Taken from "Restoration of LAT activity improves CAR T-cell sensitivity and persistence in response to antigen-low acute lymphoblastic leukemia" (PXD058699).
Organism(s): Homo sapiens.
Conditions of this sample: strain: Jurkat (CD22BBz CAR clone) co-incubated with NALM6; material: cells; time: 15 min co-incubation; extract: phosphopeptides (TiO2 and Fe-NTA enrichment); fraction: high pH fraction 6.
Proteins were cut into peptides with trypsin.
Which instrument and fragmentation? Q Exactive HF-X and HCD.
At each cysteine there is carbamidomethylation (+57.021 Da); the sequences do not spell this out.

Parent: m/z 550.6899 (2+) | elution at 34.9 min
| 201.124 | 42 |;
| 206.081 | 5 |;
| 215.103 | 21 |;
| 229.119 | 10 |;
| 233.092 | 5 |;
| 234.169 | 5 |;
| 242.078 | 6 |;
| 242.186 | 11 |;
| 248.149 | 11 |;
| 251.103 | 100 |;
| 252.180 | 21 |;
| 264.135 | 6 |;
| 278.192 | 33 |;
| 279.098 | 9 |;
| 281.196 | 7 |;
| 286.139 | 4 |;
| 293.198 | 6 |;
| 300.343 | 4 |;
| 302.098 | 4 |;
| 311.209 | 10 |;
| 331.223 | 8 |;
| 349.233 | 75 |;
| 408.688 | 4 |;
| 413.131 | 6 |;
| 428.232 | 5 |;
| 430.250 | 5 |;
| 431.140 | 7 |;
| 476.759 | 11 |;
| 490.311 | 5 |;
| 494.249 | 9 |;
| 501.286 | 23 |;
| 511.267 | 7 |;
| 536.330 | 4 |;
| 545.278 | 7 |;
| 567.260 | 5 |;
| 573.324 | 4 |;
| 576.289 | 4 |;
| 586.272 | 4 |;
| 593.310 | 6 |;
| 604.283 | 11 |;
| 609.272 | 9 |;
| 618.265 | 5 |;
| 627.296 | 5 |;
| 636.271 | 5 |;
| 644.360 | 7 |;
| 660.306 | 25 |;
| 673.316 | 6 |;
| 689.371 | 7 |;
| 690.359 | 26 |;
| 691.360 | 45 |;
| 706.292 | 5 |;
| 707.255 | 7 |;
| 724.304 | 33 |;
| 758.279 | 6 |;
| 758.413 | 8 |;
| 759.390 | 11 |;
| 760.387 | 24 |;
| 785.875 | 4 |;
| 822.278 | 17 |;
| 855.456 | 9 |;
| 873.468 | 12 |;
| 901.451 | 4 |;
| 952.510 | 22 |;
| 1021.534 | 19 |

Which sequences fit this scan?
DYDDM[+15.9949]S[+79.9663]PR[+6.0201] (confidence 99%)

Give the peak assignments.
a2 = 251.103, y2 = 278.192, b2 = 279.098, y4-H3PO4 = 494.249, y5-H3PO4 = 609.272, y5 = 707.255, y6-H3PO4 = 724.304, y6-CH4SO = 758.279, y6 = 822.278

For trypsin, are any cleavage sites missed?
It has none.

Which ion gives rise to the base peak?
m/z 251.103: a2, the first 2 residues (DY), charge 1+, minus CO.

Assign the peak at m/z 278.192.
Identity of m/z 278.192: y2 - the last 2 residues (PR), charge 1+.